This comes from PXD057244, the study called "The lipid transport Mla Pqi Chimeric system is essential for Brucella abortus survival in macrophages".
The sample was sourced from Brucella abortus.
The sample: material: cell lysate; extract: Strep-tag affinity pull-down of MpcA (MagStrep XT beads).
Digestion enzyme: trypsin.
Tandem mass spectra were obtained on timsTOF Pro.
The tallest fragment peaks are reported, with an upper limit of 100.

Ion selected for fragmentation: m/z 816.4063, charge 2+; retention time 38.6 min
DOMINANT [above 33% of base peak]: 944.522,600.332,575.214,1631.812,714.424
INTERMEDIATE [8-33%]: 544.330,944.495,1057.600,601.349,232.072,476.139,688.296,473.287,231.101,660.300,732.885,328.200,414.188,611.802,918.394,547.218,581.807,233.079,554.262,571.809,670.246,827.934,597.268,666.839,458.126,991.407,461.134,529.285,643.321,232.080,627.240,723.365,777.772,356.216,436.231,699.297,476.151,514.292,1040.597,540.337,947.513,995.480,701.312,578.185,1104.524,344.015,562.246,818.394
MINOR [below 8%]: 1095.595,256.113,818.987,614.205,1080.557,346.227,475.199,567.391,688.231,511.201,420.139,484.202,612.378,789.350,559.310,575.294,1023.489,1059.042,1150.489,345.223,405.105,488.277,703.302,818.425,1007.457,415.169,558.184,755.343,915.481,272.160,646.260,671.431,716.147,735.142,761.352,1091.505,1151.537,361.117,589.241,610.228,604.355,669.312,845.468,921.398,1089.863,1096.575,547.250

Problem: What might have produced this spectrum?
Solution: AC(cam)EDVITEIGAQGLR
Reliability: 99%

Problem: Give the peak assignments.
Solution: b2 at 232.072, y3-NH3 at 328.200, y3 at 345.223, b3 at 361.117, internal C(cam)ED at 405.105, b4-H2O at 458.126, y4 at 473.287, b4 at 476.139, y5 at 544.330, a5 at 547.218, b5 at 575.214, y6 at 601.349, a6 at 660.300, b6 at 688.296, y7 at 714.424, a7 at 761.352, b7 at 789.350, b8 at 918.394, y9 at 944.522, y10 at 1057.600, parent at 1631.812

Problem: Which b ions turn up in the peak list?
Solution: b2, b3, b4, b5, b6, b7 and b8.

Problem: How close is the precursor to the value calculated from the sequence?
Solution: Calculation gives m/z 816.4065, hence an error of -0.3 ppm.